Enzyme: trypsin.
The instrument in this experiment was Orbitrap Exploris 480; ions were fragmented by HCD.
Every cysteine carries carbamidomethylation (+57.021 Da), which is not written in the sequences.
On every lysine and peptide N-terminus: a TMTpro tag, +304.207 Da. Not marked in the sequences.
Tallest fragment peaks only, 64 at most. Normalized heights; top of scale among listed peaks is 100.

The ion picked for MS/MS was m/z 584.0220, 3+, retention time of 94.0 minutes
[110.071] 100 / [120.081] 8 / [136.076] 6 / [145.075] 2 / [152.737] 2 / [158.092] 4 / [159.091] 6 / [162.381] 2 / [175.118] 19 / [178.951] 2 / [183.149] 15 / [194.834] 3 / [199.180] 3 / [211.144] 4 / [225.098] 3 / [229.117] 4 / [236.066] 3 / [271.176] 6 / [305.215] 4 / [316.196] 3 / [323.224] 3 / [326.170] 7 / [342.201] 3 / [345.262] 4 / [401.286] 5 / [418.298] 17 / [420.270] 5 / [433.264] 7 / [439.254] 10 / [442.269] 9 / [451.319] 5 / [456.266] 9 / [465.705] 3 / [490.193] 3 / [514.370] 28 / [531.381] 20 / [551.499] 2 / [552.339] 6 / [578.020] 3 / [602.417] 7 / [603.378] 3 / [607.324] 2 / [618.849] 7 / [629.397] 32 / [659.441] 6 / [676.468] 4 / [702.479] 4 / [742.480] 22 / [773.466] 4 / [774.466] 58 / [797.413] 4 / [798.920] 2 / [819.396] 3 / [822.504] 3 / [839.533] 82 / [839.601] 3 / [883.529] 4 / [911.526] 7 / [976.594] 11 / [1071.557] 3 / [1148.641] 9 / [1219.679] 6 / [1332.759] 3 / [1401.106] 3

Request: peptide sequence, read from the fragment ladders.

The precursor is at m/z 584.0220, its charge is 3+, and its neutral mass is 1749.044 Da.

y series, C-terminal end first, starting from the mass of water plus a proton (19.018):
y1 175.118: +156.100 = R
y3 401.286: +226.168 = maybe L/I + L/I
y4 514.370: +113.084 = L/I
y5 629.397: +115.027 = D
y6 742.480: +113.083 = L/I
y7 839.533: +97.053 = P
y8 976.594: +137.061 = H
y10 1148.641: +172.047 = perhaps D + G (order unknown)
y11 1219.679: +71.038 = A
y12 1332.759: +113.080 = L/I
Taking the last y ion from MH+ leaves 417.29 = L/I with the terminal +304.21

b ladder (N-terminus first), start = proton (1.007):
b1 418.298: +417.291 = L/I with the terminal +304.21
b2 531.381: +113.083 = L/I
b3 602.417: +71.036 = A
b4 659.441: +57.024 = G
b5 774.466: +115.025 = D
b6 911.526: +137.060 = H

These steps get as far as LLAGDHPLDL{226.168}R, leaving the gaps open. Any L could be I.

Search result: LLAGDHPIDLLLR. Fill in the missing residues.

Gap 226.168 -> LL (226.168)
Calculated mass 1749.047 Da; observed 1749.044 Da.

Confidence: 0.99
Fragment annotation:
- y_1, 175.118
- y_3, 401.286
- y_4, 514.370
- y_5, 629.397
- y_6, 742.480
- y_7, 839.533
- y_7^2, 420.270
- y_8, 976.594
- y_10, 1148.641
- y_11, 1219.679
- y_12, 1332.759
- b_1, 418.298
- b_2, 531.381
- b_3, 602.417
- b_4, 659.441
- b_5, 774.466
- b_6, 911.526
- b_6^2, 456.266
- b_9^2, 618.849
- y_1-17, 158.092
- y_2-17, 271.176
- y_7-17, 822.504
- a_6, 883.529
- prec-18^3, 578.020
- PI-28 internal, 183.149
- PI internal, 211.144
- ID internal, 229.117
- PID internal, 326.170
- IDL internal, 342.201
- PIDL internal, 439.254
- PIDLL internal, 552.339
- imm H, 110.071
- cleaved tag, 305.215